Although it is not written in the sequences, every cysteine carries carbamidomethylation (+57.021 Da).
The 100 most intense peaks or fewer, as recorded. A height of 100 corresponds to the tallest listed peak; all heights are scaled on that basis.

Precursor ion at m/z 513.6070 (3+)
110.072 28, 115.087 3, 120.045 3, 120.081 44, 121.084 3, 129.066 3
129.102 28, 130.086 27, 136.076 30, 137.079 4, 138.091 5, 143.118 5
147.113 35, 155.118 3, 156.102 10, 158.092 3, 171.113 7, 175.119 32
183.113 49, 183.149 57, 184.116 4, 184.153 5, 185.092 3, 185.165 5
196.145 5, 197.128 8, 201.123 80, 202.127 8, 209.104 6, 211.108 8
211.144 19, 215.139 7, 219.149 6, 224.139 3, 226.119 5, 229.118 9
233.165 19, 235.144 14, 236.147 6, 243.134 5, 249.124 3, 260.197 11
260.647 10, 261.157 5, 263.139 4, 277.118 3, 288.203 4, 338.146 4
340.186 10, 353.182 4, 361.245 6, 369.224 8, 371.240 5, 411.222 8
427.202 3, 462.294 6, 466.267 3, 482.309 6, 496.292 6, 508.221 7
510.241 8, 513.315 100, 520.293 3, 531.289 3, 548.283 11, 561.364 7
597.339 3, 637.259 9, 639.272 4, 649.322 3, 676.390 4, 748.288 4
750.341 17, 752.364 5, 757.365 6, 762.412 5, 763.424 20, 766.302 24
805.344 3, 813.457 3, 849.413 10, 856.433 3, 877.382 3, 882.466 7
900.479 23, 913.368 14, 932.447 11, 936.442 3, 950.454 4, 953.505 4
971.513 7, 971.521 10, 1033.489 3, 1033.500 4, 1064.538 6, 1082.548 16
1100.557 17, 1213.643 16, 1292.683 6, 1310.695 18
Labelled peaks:
110.07  Imm-H
129.10  y_1-H2O
130.09  y_1-NH3
147.11  y_1
201.12  a_2
202.13  a_2 iso1
211.11  b_2-H2O
229.12  b_2
260.20  y_2
338.15  int. EAH
340.19  int. PIE
361.25  y_3
411.22  int. PIEA
462.29  y_4
548.28  int. PIEAH
561.36  y_5
676.39  y_6
763.42  y_7
882.47  y_8-H2O
900.48  y_8
953.51  y_9-H2O
971.51  y_9
1082.55  y_10-H2O
1100.56  y_10
1213.64  y_11
1292.68  y_12-H2O
1310.70  y_12
Sequences that fit:
* EVPIEAHSDVTTLK	99%
Modified residues: none
Error: +0.2 ppm
Measured neutral mass: 1537.799 Da
Residues whose order the peaks leave open: E1-V2

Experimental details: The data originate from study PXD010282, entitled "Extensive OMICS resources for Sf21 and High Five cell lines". Species listed for the study: Spodoptera frugiperda and Trichoplusia ni. The sample: strain: Sf21; material: cells; extract: tryptic peptides, high pH reversed-phase prefractionated; method: MaxQuant Andromeda peak list, HCD FTMS. Digestion of the proteins employed trypsin. The peak lists were processed by MaxQuant, which moves fragments of known charge to their 1+ m/z.